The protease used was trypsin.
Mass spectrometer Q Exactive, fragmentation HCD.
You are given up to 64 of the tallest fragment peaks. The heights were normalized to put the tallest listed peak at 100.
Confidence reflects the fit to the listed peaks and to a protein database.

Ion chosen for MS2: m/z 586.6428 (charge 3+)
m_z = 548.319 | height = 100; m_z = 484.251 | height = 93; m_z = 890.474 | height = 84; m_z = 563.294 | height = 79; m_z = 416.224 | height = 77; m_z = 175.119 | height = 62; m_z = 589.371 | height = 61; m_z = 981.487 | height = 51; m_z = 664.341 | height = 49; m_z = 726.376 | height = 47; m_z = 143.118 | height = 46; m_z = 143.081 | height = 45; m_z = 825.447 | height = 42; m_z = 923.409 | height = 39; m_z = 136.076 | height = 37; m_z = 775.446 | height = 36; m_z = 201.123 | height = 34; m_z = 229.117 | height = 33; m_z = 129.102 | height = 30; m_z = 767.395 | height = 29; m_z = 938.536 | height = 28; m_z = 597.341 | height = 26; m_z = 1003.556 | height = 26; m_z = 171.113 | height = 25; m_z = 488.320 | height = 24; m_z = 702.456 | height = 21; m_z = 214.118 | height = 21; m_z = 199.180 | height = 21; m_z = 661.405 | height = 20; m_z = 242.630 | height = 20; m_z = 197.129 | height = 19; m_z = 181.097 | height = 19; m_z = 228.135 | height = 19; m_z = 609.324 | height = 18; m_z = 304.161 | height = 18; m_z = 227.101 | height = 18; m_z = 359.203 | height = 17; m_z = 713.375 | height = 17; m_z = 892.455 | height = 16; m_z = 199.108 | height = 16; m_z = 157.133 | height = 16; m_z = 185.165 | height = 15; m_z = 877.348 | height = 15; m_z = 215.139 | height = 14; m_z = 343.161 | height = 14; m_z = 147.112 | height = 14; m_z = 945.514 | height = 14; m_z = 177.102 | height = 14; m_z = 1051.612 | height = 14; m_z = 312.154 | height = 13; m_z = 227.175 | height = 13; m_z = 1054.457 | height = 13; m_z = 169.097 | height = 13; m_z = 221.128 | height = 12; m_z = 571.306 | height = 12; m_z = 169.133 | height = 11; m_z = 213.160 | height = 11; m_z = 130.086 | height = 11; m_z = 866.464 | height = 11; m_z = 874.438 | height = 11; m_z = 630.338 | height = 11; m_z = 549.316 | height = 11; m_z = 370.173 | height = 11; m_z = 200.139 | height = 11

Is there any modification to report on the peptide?
Yes, it bears deamidation on N5.

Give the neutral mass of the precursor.
(m/z − 1.00728) × 3 = 1756.907 Da.

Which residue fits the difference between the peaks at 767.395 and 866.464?
For a gap of 99.069, the match is valine (V), with residue mass 99.068.

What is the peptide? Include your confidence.
VPTPN[+0.9840]VSAVDLTFGPSR
Estimated confidence: 90%

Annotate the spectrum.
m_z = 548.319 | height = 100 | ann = unassigned; m_z = 484.251 | height = 93 | ann = unassigned; m_z = 890.474 | height = 84 | ann = unassigned; m_z = 563.294 | height = 79 | ann = y5; m_z = 416.224 | height = 77 | ann = y4; m_z = 175.119 | height = 62 | ann = y1; m_z = 589.371 | height = 61 | ann = unassigned; m_z = 981.487 | height = 51 | ann = b10; m_z = 664.341 | height = 49 | ann = y6; m_z = 726.376 | height = 47 | ann = unassigned; m_z = 143.118 | height = 46 | ann = unassigned; m_z = 143.081 | height = 45 | ann = unassigned; m_z = 825.447 | height = 42 | ann = unassigned; m_z = 923.409 | height = 39 | ann = unassigned; m_z = 136.076 | height = 37 | ann = unassigned; m_z = 775.446 | height = 36 | ann = unassigned; m_z = 201.123 | height = 34 | ann = unassigned; m_z = 229.117 | height = 33 | ann = unassigned; m_z = 129.102 | height = 30 | ann = unassigned; m_z = 767.395 | height = 29 | ann = b8; m_z = 938.536 | height = 28 | ann = unassigned; m_z = 597.341 | height = 26 | ann = unassigned; m_z = 1003.556 | height = 26 | ann = unassigned; m_z = 171.113 | height = 25 | ann = unassigned; m_z = 488.320 | height = 24 | ann = unassigned; m_z = 702.456 | height = 21 | ann = unassigned; m_z = 214.118 | height = 21 | ann = unassigned; m_z = 199.180 | height = 21 | ann = unassigned; m_z = 661.405 | height = 20 | ann = unassigned; m_z = 242.630 | height = 20 | ann = unassigned; m_z = 197.129 | height = 19 | ann = b2; m_z = 181.097 | height = 19 | ann = unassigned; m_z = 228.135 | height = 19 | ann = unassigned; m_z = 609.324 | height = 18 | ann = b6; m_z = 304.161 | height = 18 | ann = unassigned; m_z = 227.101 | height = 18 | ann = unassigned; m_z = 359.203 | height = 17 | ann = y3; m_z = 713.375 | height = 17 | ann = unassigned; m_z = 892.455 | height = 16 | ann = y8; m_z = 199.108 | height = 16 | ann = unassigned; m_z = 157.133 | height = 16 | ann = unassigned; m_z = 185.165 | height = 15 | ann = unassigned; m_z = 877.348 | height = 15 | ann = unassigned; m_z = 215.139 | height = 14 | ann = unassigned; m_z = 343.161 | height = 14 | ann = unassigned; m_z = 147.112 | height = 14 | ann = unassigned; m_z = 945.514 | height = 14 | ann = unassigned; m_z = 177.102 | height = 14 | ann = unassigned; m_z = 1051.612 | height = 14 | ann = unassigned; m_z = 312.154 | height = 13 | ann = internal PN[+0.9840]V; m_z = 227.175 | height = 13 | ann = unassigned; m_z = 1054.457 | height = 13 | ann = unassigned; m_z = 169.097 | height = 13 | ann = unassigned; m_z = 221.128 | height = 12 | ann = unassigned; m_z = 571.306 | height = 12 | ann = unassigned; m_z = 169.133 | height = 11 | ann = a2; m_z = 213.160 | height = 11 | ann = unassigned; m_z = 130.086 | height = 11 | ann = unassigned; m_z = 866.464 | height = 11 | ann = b9; m_z = 874.438 | height = 11 | ann = y8-H2O; m_z = 630.338 | height = 11 | ann = unassigned; m_z = 549.316 | height = 11 | ann = unassigned; m_z = 370.173 | height = 11 | ann = unassigned; m_z = 200.139 | height = 11 | ann = unassigned

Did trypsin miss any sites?
None present.

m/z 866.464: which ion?
It is b9 at m/z 866.464: the first 9 residues (VPTPNVSAV), charge 1+.

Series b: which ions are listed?
b2, b6, b8, b9 and b10.

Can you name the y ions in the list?
y1, y3, y4, y5, y6 and y8.